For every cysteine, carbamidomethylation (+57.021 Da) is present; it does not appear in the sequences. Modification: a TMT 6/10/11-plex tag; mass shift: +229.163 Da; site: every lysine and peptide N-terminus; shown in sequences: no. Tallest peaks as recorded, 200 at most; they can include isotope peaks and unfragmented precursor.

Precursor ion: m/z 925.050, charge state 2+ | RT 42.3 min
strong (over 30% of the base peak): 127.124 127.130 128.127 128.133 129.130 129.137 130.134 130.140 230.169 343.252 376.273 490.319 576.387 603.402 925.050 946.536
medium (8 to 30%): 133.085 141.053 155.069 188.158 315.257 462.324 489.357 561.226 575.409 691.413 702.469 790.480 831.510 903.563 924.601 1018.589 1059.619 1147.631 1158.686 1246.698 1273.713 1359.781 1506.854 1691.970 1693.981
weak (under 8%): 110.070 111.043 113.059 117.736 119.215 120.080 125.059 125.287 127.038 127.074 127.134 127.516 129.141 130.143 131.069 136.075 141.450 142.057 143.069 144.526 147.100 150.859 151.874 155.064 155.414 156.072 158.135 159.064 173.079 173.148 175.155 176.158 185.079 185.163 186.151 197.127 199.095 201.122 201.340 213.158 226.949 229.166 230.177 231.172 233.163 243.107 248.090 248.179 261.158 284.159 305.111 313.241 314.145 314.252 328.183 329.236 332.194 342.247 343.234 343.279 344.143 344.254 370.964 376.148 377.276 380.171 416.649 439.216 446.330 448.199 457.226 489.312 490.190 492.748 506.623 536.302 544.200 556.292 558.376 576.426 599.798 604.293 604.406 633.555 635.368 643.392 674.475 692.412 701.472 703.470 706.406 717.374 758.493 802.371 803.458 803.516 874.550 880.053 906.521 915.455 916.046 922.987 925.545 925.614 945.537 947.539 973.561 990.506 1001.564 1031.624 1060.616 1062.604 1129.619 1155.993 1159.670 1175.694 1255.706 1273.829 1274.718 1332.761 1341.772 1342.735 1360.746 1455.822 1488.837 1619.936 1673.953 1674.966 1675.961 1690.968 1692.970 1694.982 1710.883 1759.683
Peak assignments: 376.27: y1 +K | 489.36: y2 +L | 576.39: y3 +S | 691.41: y4 +D | 790.48: y5 +V | 903.56: y6 +L | 1018.59: y7 +D | 1147.63: y8 +E | 1246.70: y9 +V | 1359.78: y10 +L | 1506.85: y11 +F | 343.25: b1 +L | 490.32: b2 +F | 603.40: b3 +L | 702.47: b4 +V | 831.51: b5 +E | 946.54: b6 +D | 1059.62: b7 +L | 1158.69: b8 +V | 1273.71: b9 +D | 1360.75: b10 +S | 558.38: y3-H2O | 1001.56: y7-NH3 | 1129.62: y8-H2O | 1341.77: y10-H2O | 1488.84: y11-H2O | 1255.71: b9-H2O | 1342.74: b10-H2O | 1455.82: b11-H2O | 315.26: a1 | 462.32: a2 | 575.41: a3 | 674.48: a4 | 803.52: a5 | 1031.62: a7 | 916.05: precursor-H2O++ | 925.05: precursor++ | 185.16: internal LV-CO | 201.12: internal SL | 213.16: internal LV | 233.16: internal FL-CO | 261.16: internal FL | 328.18: internal DLV | 344.14: internal VED | 457.23: internal LVED | 120.08: imm. F | 230.17: tag ion | 127.12: reporter | 127.13: reporter | 127.13: reporter | 128.13: reporter | 128.13: reporter | 129.13: reporter | 129.14: reporter | 129.14: reporter | 130.13: reporter | 130.14: reporter | 130.14: reporter | 231.17: tag ion isotope | 344.25: b1 isotope | 377.28: y1 isotope | 604.41: b3 isotope | 692.41: y4 isotope | 703.47: b4 isotope | 925.55: precursor++ isotope | 947.54: b6 isotope | 1060.62: b7 isotope | 1274.72: b9 isotope
First choice: LFLVEDLVDSLK
Conf.: 99%
Close rivals: n/a
Elemental formula: C81[13C]8H147N15[15N]2O24
Calculated mass: 1848.1014 Da
Intensity explained: 82%
Bond coverage: 11 of 11
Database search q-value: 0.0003
Neutral mass: 1848.085 Da

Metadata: Digestion protease: trypsin. Fragmentation method: HCD.